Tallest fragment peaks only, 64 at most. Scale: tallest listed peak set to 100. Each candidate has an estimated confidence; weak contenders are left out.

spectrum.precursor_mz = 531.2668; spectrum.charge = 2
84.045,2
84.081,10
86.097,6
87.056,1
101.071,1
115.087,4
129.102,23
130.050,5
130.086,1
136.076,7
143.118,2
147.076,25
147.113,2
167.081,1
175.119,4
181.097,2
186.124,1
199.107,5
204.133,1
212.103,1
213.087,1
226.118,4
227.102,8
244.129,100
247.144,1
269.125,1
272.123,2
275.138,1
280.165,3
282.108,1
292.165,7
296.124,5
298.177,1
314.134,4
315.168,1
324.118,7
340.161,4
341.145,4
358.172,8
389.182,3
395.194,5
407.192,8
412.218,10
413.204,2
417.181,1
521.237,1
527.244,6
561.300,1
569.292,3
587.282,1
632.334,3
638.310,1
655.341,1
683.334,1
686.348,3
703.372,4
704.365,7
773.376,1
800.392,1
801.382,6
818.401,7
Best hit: YKDPTVNPQ
Certainty: 99%
Modified residues: none | Error: +0.1 ppm | Bond coverage: 5 of 8 | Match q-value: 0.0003 | Order not fixed by the main ion series: Y1-K2, P4-V6
Fragment assignments:
84.045,2 "immonium Q-NH3"
84.081,10 "immonium K-NH3"
86.097,6 "?"
87.056,1 "immonium N"
101.071,1 "immonium Q"
115.087,4 "?"
129.102,23 "?"
130.050,5 "y1-NH3"
130.086,1 "?"
136.076,7 "immonium Y"
143.118,2 "?"
147.076,25 "y1"
147.113,2 "?"
167.081,1 "?"
175.119,4 "?"
181.097,2 "int. PT-H2O"
186.124,1 "?"
199.107,5 "int. PT"
204.133,1 "?"
212.103,1 "int. NP"
213.087,1 "int. DP"
226.118,4 "y2-H2O"
227.102,8 "y2-NH3"
244.129,100 "y2"
247.144,1 "?"
269.125,1 "?"
272.123,2 "?"
275.138,1 "b2-NH3"
280.165,3 "int. PTV-H2O"
282.108,1 "?"
292.165,7 "b2"
296.124,5 "int. DPT-H2O"
298.177,1 "int. PTV"
314.134,4 "int. DPT"
315.168,1 "int. TVN"
324.118,7 "?"
340.161,4 "y3-H2O"
341.145,4 "y3-NH3"
358.172,8 "y3"
389.182,3 "b3-H2O"
395.194,5 "?"
407.192,8 "b3"
412.218,10 "int. PTVN"
413.204,2 "int. DPTV"
417.181,1 "?"
521.237,1 "?"
527.244,6 "?"
561.300,1 "?"
569.292,3 "?"
587.282,1 "b5-H2O"
632.334,3 "?"
638.310,1 "y6-NH3"
655.341,1 "y6"
683.334,1 "?"
686.348,3 "b6-H2O"
703.372,4 "?"
704.365,7 "b6"
773.376,1 "?"
800.392,1 "b7-H2O"
801.382,6 "b7-NH3"
818.401,7 "b7"

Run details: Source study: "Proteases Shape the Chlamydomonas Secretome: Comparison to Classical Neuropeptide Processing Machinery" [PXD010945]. The analysed material came from Chlamydomonas reinhardtii. Sample conditions: material: soluble secretome of mating gametes; extract: SDS-PAGE gel slice, tryptic digest. Proteins were cut into peptides with trypsin. Acquisition was done on Orbitrap Fusion.